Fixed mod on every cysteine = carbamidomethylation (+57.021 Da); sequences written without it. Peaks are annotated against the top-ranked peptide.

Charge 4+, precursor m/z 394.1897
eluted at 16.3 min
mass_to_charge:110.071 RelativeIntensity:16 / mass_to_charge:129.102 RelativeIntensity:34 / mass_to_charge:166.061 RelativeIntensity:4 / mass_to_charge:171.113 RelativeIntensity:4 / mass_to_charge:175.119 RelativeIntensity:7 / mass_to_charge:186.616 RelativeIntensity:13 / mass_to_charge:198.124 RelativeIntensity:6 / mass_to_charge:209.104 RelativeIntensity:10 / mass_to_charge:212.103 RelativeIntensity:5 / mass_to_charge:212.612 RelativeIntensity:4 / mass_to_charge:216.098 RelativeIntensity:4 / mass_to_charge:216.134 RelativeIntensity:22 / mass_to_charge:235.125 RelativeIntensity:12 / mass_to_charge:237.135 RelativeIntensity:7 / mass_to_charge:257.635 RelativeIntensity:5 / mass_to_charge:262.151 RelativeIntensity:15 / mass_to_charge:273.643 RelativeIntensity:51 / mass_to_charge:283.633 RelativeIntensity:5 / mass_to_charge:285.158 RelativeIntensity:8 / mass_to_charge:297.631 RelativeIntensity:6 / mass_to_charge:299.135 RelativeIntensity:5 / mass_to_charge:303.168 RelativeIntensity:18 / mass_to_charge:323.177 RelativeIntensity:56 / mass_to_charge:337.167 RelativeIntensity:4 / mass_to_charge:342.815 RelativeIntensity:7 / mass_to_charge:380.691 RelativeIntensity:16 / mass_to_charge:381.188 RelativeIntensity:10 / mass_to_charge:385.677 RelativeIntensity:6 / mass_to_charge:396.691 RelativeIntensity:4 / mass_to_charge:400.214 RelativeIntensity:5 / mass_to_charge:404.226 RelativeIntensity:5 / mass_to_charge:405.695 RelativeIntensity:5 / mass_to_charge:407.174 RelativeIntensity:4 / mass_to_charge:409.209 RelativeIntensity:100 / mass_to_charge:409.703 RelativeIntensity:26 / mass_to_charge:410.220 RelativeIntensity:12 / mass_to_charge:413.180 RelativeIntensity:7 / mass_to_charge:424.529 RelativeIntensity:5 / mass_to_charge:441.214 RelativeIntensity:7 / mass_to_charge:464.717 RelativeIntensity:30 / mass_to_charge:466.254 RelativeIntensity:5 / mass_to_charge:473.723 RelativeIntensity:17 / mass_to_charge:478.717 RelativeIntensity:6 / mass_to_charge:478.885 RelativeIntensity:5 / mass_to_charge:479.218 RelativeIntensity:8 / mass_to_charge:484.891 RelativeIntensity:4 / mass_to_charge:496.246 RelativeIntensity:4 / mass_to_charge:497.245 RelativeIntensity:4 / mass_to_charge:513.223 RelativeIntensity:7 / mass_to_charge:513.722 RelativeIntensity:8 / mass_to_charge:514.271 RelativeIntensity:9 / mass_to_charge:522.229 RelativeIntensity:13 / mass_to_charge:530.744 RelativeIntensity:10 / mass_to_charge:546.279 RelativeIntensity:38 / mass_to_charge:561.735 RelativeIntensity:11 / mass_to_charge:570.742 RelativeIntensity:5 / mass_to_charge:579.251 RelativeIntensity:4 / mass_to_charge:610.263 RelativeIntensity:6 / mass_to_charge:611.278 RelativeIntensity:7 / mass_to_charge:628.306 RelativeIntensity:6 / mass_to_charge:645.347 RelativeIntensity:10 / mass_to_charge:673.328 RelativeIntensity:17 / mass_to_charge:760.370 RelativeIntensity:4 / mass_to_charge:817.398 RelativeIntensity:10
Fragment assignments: {"y1": 175.119, "y2": 262.151, "y4": 546.279, "y4^2": 273.643, "y5": 645.347, "y5^2": 323.177, "y6": 760.370, "y6^2": 380.691, "y7": 817.398, "y8^2": 473.723, "y9^2": 530.744, "y11^3": 424.529, "b2": 216.134, "b3": 303.168, "b5^2": 257.635, "b6": 628.306, "y8-H2O^2": 464.717, "y9-NH3^2": 522.229, "y10-NH3^2": 579.251, "b2-H2O": 198.124, "b3-H2O": 285.158, "b6-NH3": 611.278, "internal-PN": 212.103, "internal-VH": 237.135, "internal-SPN": 299.135, "internal-SPNN": 413.180, "immonium H": 110.071}
Sequences that fit:
1. SKSPNNEGDVHFSR (99%)
Monoisotopic mass: 1572.7281 Da
Explained intensity: 50%
Bonds covered: 10 of 13

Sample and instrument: The sample: run type: standard. MS/MS fragmentation: HCD. These are synthetic peptides, not a digest.